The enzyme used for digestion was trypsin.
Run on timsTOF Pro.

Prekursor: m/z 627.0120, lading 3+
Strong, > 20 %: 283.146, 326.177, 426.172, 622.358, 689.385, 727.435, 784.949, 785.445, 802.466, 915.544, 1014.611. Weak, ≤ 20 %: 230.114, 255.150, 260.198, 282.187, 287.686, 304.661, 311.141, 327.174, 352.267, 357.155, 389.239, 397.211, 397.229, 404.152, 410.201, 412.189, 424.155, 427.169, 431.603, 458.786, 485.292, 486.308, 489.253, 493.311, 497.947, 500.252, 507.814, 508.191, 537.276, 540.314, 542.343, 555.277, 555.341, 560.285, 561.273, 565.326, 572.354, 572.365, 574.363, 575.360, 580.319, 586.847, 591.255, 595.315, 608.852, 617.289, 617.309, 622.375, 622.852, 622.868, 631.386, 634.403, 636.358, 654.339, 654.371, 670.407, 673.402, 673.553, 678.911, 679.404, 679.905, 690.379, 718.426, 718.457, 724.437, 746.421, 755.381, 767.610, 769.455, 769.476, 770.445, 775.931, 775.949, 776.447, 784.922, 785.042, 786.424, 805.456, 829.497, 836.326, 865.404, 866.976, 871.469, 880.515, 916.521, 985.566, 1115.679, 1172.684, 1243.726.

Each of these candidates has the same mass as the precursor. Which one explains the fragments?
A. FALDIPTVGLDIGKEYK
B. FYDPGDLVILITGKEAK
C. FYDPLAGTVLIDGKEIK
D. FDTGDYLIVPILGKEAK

The answer is C. Matched ions (b and y): 2 for A, 6 for B, 21 for C and 1 for D.

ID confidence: almost certain, 99%
Fragment ions:
int AGT 230.114
y2 260.198
a2 283.146
y5^2+ 287.686
b2 311.141
y3 389.239
int DPLA 397.211
b3 426.172
y14^3+ 485.292
y9^2+ 507.814
y5 574.363
y11^2+ 586.847
y12^2+ 622.358
y13-NH3^2+ 670.407
y13^2+ 678.911
y6 689.385
y14-H2O^2+ 718.426
y14^2+ 727.435
y15-H2O^2+ 775.949
y15-NH3^2+ 776.447
y15^2+ 784.949
y7-NH3 785.445
y7 802.466
b8 865.404
b16^2+ 866.976
y8 915.544
y9 1014.611
y10 1115.679
y11 1172.684
y12 1243.726